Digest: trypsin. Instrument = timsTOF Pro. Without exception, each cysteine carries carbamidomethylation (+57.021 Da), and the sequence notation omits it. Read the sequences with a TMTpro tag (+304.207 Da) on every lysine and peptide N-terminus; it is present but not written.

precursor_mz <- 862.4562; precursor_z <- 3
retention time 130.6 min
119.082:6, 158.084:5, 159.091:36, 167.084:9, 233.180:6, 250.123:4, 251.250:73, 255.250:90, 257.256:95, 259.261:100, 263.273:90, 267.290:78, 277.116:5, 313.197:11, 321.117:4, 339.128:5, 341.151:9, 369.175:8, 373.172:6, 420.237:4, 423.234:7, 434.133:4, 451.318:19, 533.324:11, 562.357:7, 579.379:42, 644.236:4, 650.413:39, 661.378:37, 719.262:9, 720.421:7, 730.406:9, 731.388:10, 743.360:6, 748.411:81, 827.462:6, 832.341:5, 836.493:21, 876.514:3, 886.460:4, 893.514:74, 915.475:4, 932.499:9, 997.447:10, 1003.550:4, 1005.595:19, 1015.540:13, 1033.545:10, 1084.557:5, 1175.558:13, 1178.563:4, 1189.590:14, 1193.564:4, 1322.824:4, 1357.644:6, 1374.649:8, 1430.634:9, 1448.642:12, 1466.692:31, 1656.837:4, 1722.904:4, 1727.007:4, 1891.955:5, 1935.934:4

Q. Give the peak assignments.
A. y1 (451.32), y2 (579.38), y3 (650.41), y4 (836.49), y5 (893.51), b1 (420.24), b2 (533.32), b3 (661.38), b4 (748.41), b6 (932.50), b7 (1033.55), b8 (1193.56), b15 (1935.93), y2-NH3 (562.36), b4-H2O (730.41), b4-NH3 (731.39), b5-H2O (827.46), b6-NH3 (915.48), b7-H2O (1015.54), b8-H2O (1175.56), a4 (720.42), internal-SPST (373.17), internal-CSEG (434.13), immonium W (159.09)

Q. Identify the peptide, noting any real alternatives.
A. DIQSPSTCSEGLLGWAQK
Estimated confidence: firm, 99%
Could also be: nothing close

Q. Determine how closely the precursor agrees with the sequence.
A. The calculated m/z comes out at 862.4557, for an error of +0.6 ppm.

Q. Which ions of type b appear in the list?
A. b1, b2, b3, b4, b6, b7, b8 and b15.

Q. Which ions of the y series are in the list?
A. y1, y2, y3, y4 and y5.